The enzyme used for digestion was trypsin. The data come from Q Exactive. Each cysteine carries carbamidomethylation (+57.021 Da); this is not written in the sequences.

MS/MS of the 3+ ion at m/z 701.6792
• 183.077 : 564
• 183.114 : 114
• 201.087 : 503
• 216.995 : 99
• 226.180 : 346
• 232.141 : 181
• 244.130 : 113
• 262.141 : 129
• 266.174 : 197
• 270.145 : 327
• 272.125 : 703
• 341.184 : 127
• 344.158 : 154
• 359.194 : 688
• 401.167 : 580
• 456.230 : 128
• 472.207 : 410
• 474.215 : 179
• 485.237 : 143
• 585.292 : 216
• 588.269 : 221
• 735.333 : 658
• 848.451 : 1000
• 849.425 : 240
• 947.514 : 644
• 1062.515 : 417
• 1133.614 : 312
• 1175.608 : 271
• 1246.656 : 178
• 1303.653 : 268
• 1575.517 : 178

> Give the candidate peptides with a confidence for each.
(ac)-SAAEALSQGALDVIFNDPDK
Confidence in the match: confident, 99%

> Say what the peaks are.
mz,ion
272.125,b(3)
359.194,y(3)
735.333,y(6)
401.167,b(4)
183.077,b(2)-18
201.087,b(2)
1062.515,y(9)
472.207,b(5)
1175.608,y(10)
1303.653,y(12)
588.269,y(5)
585.292,b(6)
474.215,y(4)
344.158,int SQGA
262.141,y(2)
341.184,y(3)-18
244.130,a(3)

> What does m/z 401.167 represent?
It is b(4) at m/z 401.167: the first 4 residues (SAAE), charge 1+.

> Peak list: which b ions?
b2, b3, b4, b5 and b6.

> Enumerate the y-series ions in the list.
y2, y3, y4, y5, y6, y9, y10 and y12.

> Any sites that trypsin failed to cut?
None.